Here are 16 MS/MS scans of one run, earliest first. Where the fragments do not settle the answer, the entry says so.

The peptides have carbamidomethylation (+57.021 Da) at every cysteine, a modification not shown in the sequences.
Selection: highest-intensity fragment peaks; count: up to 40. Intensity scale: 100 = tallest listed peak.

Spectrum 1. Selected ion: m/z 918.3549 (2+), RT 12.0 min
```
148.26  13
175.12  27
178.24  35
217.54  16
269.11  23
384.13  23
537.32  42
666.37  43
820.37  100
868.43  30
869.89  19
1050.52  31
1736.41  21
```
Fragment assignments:
mz,ion
175.12,y1
269.11,b2
384.13,b3
537.32,y4
666.37,y5
868.43,y7
1050.52,y9-H3PO4
Peptide candidates:
* MHDS[Phospho]HLS[Phospho]SDEPKHR - highly likely
Chemical formula: C68H108N24O30P2S; Protein match: Excitatory amino acid transporter 2 (Slc1a2, P43006); Stretches of unproven order: M1-H2, S4-S7, S8-D9, P11-H13

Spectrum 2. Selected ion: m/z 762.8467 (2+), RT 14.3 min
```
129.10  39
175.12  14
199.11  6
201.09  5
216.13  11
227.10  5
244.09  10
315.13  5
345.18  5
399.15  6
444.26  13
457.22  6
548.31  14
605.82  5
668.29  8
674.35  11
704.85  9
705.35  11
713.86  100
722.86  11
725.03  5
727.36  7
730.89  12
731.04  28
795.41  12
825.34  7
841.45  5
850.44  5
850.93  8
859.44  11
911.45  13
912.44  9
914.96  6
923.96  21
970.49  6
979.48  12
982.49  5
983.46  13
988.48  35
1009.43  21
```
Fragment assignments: nothing assigned
Peptide candidates: no reliable match

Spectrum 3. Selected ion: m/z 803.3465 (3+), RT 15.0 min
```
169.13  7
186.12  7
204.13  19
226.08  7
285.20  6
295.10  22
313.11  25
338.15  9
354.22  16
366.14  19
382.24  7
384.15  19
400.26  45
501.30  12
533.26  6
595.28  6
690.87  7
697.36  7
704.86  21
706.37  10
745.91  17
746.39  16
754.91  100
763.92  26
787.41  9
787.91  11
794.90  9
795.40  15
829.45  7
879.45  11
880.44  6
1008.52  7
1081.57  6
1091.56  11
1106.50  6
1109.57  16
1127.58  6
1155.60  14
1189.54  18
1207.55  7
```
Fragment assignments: nothing assigned
Peptide candidates: no reliable match

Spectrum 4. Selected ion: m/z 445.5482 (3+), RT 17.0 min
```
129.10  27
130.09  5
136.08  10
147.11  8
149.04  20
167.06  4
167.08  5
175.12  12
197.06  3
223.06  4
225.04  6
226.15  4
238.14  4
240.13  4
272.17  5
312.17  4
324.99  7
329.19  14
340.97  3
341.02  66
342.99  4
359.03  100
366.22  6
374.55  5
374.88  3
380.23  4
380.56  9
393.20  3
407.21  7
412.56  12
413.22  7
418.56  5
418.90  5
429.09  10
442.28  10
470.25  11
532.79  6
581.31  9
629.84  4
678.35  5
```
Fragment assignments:
mz,ion
175.12,y1
272.17,y2
312.17,b3-H2O
329.19,y3
442.28,y4
Peptide candidates:
* KNSPGNGS[Phospho]ALGPR - about even
* KNS[Phospho]PGNGSALGPR - less likely

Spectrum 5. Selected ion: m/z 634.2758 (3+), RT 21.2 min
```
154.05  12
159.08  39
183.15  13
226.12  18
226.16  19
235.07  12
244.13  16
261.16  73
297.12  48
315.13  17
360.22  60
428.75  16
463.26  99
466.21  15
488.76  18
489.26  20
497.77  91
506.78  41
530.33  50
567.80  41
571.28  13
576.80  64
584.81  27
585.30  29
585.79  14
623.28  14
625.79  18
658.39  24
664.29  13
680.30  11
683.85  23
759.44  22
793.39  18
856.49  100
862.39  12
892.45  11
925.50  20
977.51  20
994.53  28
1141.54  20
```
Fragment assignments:
mz,ion
235.07,b2
466.21,y9-H3PO4^2+
571.28,y11-H3PO4^2+
664.29,y6
683.85,y13-H3PO4^2+
862.39,y8
1141.54,y11-H3PO4
Peptide candidates:
* SM[Oxidation]SDPKPLS[Phospho]PTADESSR - highly likely
Chemical formula: C73H122N21O34PS; Protein match: Protein piccolo (Pclo, Q9QYX7); Stretches of unproven order: S1-M2, S3-S9, P10-T11, A12-R17

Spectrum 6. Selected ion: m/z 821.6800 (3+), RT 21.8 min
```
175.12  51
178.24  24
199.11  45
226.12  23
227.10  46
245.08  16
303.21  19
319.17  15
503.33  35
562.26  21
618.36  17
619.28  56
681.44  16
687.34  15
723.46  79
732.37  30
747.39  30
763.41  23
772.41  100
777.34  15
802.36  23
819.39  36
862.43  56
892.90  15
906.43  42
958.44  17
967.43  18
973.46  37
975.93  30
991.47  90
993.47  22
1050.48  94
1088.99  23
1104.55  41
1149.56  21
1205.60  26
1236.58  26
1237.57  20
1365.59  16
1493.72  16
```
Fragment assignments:
mz,ion
175.12,y1
319.17,y3
562.26,y5
619.28,y6
732.37,y7
802.36,y8-NH3
819.39,y8
906.43,y9
975.93,y20-H3PO4^2+
993.47,y10
1050.48,y11
1088.99,y22-H3PO4^2+
1149.56,y12
1236.58,y13
1493.72,y15
Peptide candidates:
* STPES[Phospho]GESDKESVGSSSLGNEGSR - about even
* STPESGES[Phospho]DKESVGSSSLGNEGSR - less likely
Protein match: OTU domain-containing protein 7B (Otud7b, B2RUR8)

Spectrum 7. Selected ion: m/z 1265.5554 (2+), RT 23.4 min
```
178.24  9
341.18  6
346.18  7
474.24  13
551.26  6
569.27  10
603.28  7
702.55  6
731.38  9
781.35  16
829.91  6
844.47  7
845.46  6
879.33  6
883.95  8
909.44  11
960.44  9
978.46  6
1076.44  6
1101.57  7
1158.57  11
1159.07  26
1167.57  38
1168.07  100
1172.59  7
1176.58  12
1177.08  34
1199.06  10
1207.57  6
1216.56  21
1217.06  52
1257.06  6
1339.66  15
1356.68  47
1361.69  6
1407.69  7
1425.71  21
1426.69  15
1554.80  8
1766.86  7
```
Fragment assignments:
mz,ion
341.18,internal-PDK
346.18,y3
474.24,y4
569.27,b8-H3PO4
603.28,y5
731.38,y6
781.35,b10-H3PO4
844.47,y7
879.33,b10
909.44,b11-H3PO4
1076.44,b12-H3PO4
1101.57,y9
1172.59,y10
1216.56,prec-H3PO4^2+
1217.06,prec-H3PO4^2+ M+1
1257.06,prec-NH3^2+
1339.66,y12-NH3
1356.68,y12
1425.71,y13-H3PO4
Peptide candidates:
* LGTGGGGS[Phospho]PDKS[Phospho]PSAQELKEQGNR - more likely than not
* LGT[Phospho]GGGGSPDKS[Phospho]PSAQELKEQGNR - less likely
Protein match: E3 ubiquitin-protein ligase CHIP (Stub1, Q9WUD1)

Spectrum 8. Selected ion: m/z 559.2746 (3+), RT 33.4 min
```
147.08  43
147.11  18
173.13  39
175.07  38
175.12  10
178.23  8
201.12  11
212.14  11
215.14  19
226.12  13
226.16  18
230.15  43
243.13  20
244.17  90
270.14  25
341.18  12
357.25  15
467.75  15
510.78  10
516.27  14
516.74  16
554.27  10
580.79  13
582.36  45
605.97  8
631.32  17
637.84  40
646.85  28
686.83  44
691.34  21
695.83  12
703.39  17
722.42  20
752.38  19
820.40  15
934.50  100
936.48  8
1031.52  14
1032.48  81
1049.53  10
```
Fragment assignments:
mz,ion
147.11,y1
226.16,y2-H2O
244.17,y2
516.27,y5
516.74,b10^2+
1032.48,b10
Peptide candidates:
* [Gln->pyro-Glu]-QSAYERSLGGQQGSPK - less likely

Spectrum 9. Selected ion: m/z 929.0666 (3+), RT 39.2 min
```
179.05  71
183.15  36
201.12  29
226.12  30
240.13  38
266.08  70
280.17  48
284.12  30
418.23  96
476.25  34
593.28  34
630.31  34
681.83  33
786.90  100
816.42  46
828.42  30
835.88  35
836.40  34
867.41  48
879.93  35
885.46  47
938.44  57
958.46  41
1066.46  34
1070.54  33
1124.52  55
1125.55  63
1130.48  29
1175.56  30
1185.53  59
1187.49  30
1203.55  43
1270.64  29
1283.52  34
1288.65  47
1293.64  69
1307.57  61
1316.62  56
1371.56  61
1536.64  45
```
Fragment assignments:
mz,ion
179.05,y1
266.08,y2
958.46,b9-H3PO4
1066.46,y10-CH4SO
1130.48,y10
1187.49,y11
1203.55,b12-H3PO4
1283.52,b12-H2O
1307.57,y13-CH4SO
1316.62,b13-H3PO4
1371.56,y13
Peptide candidates:
* S[Phospho]RTLSQSSESGTLPSGPPGHTM[Oxidation]EVSC - less likely
* SRTLS[Phospho]QSSESGTLPSGPPGHTM[Oxidation]EVSC - less likely
* SRTLSQS[Phospho]SESGTLPSGPPGHTM[Oxidation]EVSC - less likely
* SRTLSQSS[Phospho]ESGTLPSGPPGHTM[Oxidation]EVSC - less likely

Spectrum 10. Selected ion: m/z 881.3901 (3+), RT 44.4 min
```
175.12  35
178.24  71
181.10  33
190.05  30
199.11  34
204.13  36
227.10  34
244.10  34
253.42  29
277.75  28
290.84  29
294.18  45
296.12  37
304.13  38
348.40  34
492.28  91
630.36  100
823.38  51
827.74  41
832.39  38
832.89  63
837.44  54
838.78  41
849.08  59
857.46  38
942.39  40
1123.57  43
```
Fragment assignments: nothing assigned
Peptide candidates: unidentified

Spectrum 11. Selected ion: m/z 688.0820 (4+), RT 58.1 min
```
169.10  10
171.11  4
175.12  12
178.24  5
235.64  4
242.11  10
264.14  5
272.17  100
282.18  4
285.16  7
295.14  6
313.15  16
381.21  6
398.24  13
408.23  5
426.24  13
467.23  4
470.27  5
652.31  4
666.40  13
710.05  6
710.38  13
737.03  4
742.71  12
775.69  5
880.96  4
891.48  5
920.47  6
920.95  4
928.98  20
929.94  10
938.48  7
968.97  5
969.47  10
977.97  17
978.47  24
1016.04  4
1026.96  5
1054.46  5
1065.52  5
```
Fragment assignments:
mz,ion
175.12,y1
242.11,b3
272.17,y2
282.18,internal-PAL
285.16,a4
295.14,b4-H2O
313.15,b4
398.24,a5
408.23,b5-H2O
426.24,b5
Peptide candidates:
* SGPALPPEGTLARS[Phospho]PSIDS[Phospho]IQKDPR - less likely
* SGPALPPEGTLARS[Phospho]PS[Phospho]IDSIQKDPR - less likely
* SGPALPPEGT[Phospho]LARS[Phospho]PSIDSIQKDPR - less likely
* SGPALPPEGTLARSPS[Phospho]IDS[Phospho]IQKDPR - less likely

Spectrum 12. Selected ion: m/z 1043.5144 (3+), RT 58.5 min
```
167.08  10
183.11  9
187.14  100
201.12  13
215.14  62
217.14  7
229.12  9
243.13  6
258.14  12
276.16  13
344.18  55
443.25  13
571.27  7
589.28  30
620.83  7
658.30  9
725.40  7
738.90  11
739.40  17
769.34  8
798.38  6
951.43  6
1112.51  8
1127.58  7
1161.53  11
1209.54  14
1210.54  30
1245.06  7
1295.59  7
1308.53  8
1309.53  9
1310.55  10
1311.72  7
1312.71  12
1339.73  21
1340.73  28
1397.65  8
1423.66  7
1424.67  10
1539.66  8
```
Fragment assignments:
mz,ion
620.83,b12^2+
738.90,b14^2+
739.40,b14^2+ M+1
1127.58,b11
1339.73,b13
1340.73,b13 M+1
1539.66,y13
Peptide candidates:
* VSIQSRPGSSQLVHIPEETQENISTS[Phospho]PK - less likely
* VSIQSRPGSSQLVHIPEETQENIS[Phospho]TSPK - less likely
* VSIQSRPGSSQLVHIPEETQENIST[Phospho]SPK - less likely

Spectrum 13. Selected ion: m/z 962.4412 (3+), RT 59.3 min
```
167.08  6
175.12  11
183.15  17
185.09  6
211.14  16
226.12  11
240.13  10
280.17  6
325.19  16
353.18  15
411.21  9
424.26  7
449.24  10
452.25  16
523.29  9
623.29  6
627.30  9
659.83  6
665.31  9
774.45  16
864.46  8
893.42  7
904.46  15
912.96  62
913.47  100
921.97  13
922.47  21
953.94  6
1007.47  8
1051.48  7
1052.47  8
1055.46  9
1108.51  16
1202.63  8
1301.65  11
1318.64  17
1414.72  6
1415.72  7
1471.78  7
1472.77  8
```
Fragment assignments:
mz,ion
240.13,b3-H3PO4
449.24,y4
659.83,y12^2+
665.31,y6
893.42,y8
1007.47,y9
1108.51,y10
1318.64,y12
1414.72,y13-NH3
1415.72,y13-NH3 M+1
Peptide candidates:
* VGT[Phospho]PTDIHS[Phospho]EKELPITNDITDSSQK - about even
* VGT[Phospho]PT[Phospho]DIHSEKELPITNDITDSSQK - less likely
* VGTPT[Phospho]DIHS[Phospho]EKELPITNDITDSSQK - less likely
Protein match: Ankyrin-2 (Ank2, Q8C8R3)

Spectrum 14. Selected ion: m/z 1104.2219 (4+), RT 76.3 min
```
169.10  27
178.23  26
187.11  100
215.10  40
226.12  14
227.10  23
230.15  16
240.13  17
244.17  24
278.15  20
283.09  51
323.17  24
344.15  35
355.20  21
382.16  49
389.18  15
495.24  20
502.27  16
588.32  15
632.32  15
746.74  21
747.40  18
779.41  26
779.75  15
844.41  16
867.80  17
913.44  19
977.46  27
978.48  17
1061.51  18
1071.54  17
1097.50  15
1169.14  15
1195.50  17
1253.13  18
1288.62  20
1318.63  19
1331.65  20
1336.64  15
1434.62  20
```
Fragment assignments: nothing assigned
Peptide candidates: unidentified

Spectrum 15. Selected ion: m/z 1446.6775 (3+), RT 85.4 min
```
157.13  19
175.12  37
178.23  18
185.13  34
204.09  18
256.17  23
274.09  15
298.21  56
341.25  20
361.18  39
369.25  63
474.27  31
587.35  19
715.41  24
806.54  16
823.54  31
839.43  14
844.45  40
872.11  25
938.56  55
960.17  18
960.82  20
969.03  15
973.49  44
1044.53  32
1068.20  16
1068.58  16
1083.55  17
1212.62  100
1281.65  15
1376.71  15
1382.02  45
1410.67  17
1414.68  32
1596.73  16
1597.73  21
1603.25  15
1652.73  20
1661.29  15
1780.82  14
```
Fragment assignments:
mz,ion
157.13,a2
175.12,y1
185.13,b2
256.17,internal-ALA
298.21,b3
341.25,a4
361.18,y3
369.25,b4
474.27,y4
587.35,y5
715.41,y6
823.54,b8
844.45,y7
938.56,b9
973.49,y8
1044.53,y9
1212.62,y11
1281.65,y12-H3PO4
1410.67,y13-H3PO4
1596.73,y15-H3PO4
1597.73,y15-H3PO4 M+1
Peptide candidates:
* IALALNKVDGPDVALKDS[Phospho]DQVAQSDGEES[Phospho]PAAEEQLLGER - about even
* IALALNKVDGPDVALKDSDQVAQS[Phospho]DGEES[Phospho]PAAEEQLLGER - about even
Protein match: Protein transport protein Sec31A (Sec31a, Q3UPL0)

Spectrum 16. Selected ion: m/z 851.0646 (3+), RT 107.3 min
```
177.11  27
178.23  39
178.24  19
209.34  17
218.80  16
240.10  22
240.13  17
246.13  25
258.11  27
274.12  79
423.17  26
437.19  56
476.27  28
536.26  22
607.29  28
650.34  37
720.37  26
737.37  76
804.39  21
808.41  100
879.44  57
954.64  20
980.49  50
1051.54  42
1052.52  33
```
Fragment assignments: nothing assigned
Peptide candidates: unassigned
Part of the spectrum fits: LCYVALDFEQEMATAASSSSLEK (3+), giving b2 274.12, b3 437.19, y4 476.27, b4 536.26, b5 607.29, y6 650.34, b6 720.37, y7 737.37, y8 808.41, y9 879.44, y10 980.49

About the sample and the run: Sample origin: Mus musculus. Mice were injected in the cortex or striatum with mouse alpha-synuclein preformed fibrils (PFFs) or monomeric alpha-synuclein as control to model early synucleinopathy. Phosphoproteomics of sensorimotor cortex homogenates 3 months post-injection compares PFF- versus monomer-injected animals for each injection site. Recorded for this sample: strain: C57; material: sensorimotor cortex homogenate; treatment: monomeric alpha-synuclein (control); time: 3 months post-injection; extract: phosphopeptide enrichment (PolyMAC). Digestion was done with trypsin. Acquisition: HCD on Orbitrap Fusion Lumos.